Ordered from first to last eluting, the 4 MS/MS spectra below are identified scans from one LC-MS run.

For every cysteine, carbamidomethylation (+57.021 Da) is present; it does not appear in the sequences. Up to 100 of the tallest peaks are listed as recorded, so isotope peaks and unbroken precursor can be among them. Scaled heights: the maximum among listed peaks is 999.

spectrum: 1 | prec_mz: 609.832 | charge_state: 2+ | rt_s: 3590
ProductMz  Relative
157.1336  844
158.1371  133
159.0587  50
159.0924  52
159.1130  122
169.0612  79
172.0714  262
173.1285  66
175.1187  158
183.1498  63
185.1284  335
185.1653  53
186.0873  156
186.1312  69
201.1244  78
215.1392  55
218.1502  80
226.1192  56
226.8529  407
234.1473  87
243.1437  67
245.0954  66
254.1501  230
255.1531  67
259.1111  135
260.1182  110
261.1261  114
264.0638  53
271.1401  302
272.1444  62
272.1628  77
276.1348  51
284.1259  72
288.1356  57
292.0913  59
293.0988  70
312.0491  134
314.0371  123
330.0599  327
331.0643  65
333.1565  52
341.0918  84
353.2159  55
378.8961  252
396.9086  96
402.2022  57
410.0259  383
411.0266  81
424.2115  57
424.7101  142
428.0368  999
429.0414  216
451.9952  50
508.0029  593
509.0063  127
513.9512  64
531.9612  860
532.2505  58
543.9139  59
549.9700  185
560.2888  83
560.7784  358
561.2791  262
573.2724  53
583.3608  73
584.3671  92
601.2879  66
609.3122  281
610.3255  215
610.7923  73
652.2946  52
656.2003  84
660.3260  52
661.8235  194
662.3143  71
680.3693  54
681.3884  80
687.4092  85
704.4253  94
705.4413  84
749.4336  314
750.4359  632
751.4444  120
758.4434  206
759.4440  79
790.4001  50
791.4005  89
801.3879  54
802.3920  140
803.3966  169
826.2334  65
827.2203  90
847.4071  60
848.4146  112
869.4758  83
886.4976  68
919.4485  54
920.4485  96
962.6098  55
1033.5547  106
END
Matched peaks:
218.1502 → y2 +AK
687.4092 → y6
758.4434 → y7 +A
886.4976 → y8 +Q
1033.5547 → y9 +F
186.0873 → b2 +AN
333.1565 → b3 +F
532.2505 → b5 +QA
201.1244 → y2-NH3
869.4758 → y8-NH3
169.0612 → b2-NH3
759.4440 → y7 isotope
Best hit: ANFQADQIIAK (90%)

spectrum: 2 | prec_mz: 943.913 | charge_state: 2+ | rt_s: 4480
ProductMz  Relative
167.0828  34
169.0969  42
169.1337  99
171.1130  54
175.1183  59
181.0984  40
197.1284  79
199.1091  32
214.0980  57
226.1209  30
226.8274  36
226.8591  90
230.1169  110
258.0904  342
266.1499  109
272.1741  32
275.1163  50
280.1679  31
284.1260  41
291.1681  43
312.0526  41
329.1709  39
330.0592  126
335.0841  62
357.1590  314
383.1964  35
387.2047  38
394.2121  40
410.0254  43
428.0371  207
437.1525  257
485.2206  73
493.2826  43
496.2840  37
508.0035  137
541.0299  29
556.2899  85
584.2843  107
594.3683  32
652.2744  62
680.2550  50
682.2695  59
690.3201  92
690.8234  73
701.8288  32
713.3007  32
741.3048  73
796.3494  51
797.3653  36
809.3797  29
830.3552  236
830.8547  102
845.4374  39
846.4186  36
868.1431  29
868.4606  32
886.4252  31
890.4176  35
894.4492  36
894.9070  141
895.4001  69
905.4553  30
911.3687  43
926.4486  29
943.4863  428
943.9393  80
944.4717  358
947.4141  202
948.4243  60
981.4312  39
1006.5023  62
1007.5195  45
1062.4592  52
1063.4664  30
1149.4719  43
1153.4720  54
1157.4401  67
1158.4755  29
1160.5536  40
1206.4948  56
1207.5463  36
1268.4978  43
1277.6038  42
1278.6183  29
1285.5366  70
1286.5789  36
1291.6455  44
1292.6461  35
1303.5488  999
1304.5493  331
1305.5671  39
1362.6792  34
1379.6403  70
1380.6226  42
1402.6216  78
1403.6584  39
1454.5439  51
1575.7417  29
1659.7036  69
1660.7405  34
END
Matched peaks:
680.2550 → y6
947.4141 → y9 +GPL
1149.4719 → y11 +SD
1206.4948 → y12 +G
1303.5488 → y13 +P
652.2744 → y13 2+
1402.6216 → y14 +V
1659.7036 → y16 +PC
830.3552 → y16 2+
485.2206 → b5
584.2843 → b6 +V
1379.6403 → b15
1285.5366 → y13-H2O
556.2899 → a6
357.1590 → int VPC
830.8547 → y16 2+ isotope
948.4243 → y9 isotope
1304.5493 → y13 isotope
Best hit: AGVPCVPGSDGPLGDDMDK (90%)

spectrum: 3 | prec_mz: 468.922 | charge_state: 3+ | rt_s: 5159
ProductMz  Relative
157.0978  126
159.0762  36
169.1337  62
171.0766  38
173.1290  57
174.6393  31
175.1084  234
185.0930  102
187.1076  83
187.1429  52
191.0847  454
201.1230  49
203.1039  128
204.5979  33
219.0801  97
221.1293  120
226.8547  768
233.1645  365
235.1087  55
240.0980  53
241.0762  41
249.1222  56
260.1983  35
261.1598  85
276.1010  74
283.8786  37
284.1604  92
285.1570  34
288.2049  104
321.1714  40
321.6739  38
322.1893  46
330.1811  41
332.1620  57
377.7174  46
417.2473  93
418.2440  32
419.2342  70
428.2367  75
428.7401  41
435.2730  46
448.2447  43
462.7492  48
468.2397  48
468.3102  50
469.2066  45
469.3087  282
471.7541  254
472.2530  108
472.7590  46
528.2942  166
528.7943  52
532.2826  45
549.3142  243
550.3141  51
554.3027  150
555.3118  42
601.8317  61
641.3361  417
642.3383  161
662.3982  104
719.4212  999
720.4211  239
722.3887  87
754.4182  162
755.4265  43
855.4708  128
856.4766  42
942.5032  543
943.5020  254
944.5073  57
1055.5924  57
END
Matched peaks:
288.2049 → y2 +LR
417.2473 → y3 +E
554.3027 → y4 +H
641.3361 → y5 +S
321.1714 → y5 2+
754.4182 → y6 +I
377.7174 → y6 2+
855.4708 → y7 +T
428.2367 → y7 2+
942.5032 → y8 +S
471.7541 → y8 2+
1055.5924 → y9 +I
528.2942 → y9 2+
601.8317 → y10 2+ +F
203.1039 → b2 +TT
419.2342 → y7-H2O 2+
462.7492 → y8-H2O 2+
185.0930 → b2-H2O
332.1620 → b3-H2O
532.2826 → b5-H2O
175.1084 → a2
428.7401 → y7 2+ isotope
472.2530 → y8 2+ isotope
472.7590 → y8 2+ 2nd isotope
528.7943 → y9 2+ isotope
642.3383 → y5 isotope
755.4265 → y6 isotope
856.4766 → y7 isotope
943.5020 → y8 isotope
944.5073 → y8 2nd isotope
Best hit: TTFISTISHELR (99%)

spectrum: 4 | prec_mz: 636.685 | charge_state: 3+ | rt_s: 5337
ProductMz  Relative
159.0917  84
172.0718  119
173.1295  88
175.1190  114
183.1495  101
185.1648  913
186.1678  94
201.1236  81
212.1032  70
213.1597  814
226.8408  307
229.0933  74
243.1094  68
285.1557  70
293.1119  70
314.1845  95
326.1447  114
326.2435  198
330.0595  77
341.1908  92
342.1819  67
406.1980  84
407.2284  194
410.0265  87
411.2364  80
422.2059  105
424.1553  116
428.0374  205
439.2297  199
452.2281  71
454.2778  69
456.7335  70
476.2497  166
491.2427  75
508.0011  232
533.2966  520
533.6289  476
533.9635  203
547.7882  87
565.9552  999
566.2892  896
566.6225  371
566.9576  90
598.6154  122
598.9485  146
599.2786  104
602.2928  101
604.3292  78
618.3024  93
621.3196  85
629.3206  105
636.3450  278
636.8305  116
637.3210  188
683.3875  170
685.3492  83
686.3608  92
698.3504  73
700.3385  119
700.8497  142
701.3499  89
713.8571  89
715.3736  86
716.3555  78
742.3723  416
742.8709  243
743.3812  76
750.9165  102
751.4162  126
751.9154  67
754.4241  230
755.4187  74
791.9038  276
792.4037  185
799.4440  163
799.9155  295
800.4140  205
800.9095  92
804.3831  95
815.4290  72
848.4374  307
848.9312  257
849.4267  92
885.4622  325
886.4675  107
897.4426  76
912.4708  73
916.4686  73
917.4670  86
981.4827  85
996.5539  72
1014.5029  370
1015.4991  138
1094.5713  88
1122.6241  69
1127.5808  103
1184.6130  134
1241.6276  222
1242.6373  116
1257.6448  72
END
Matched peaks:
341.1908 → y3 +GHK
454.2778 → y4 +L
683.3875 → y6 +TQ
754.4241 → y7 +A
885.4622 → y8 +M
1014.5029 → y9 +E
1127.5808 → y10 +L
1184.6130 → y11 +G
1241.6276 → y12 +G
621.3196 → y12 2+
685.3492 → y14 2+ +GA
713.8571 → y15 2+ +G
742.3723 → y16 2+ +G
791.9038 → y17 2+ +V
848.4374 → y18 2+ +I
213.1597 → b2 +IV
326.2435 → b3 +I
185.1648 → a2
172.0718 → int GGG
243.1094 → int GGGA
186.1678 → a2 isotope
742.8709 → y16 2+ isotope
792.4037 → y17 2+ isotope
886.4675 → y8 isotope
1015.4991 → y9 isotope
1242.6373 → y12 isotope
Best hit: IVIVGGGAGGLEMATQLGHK (99%)

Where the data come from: Sample from Escherichia coli. The sample: material: cells. The digestion used trypsin. Fragmentation was done with HCD.